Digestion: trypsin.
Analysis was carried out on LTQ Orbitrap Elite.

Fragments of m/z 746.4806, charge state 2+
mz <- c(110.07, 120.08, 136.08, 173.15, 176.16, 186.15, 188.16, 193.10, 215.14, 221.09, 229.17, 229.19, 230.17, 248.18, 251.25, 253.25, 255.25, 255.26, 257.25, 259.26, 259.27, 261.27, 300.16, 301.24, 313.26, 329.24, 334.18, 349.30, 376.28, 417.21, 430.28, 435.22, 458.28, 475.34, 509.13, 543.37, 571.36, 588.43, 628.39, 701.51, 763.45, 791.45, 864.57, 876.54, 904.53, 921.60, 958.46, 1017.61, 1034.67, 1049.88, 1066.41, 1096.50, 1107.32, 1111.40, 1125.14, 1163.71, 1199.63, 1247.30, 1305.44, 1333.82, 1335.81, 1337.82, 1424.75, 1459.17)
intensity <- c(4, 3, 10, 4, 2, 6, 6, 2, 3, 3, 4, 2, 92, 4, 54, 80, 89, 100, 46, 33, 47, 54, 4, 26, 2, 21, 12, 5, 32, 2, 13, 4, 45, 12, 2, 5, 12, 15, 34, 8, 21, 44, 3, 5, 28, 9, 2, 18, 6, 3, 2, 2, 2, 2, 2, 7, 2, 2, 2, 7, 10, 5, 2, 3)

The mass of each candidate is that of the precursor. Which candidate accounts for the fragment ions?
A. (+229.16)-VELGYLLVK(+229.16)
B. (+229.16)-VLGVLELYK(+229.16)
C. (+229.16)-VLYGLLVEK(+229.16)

(+229.16)-VELGYLLVK(+229.16), choice A. Match counts for b and y ions: 14 for A, 3 for B and 3 for C.

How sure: secure
Peak identities: {"230.17": "whole tag", "458.28": "b2", "791.45": "b5", "628.39": "b4", "376.28": "y1", "904.53": "b6", "301.24": "a1", "763.45": "a5", "329.24": "b1", "1017.61": "b7", "588.43": "y3", "430.28": "a2", "475.34": "y2", "571.36": "b3", "334.18": "int(LGY)", "136.08": "imm(Y)", "921.60": "y6", "701.51": "y4", "1034.67": "y7", "543.37": "a3", "876.54": "a6", "300.16": "int(ELG)", "864.57": "y5"}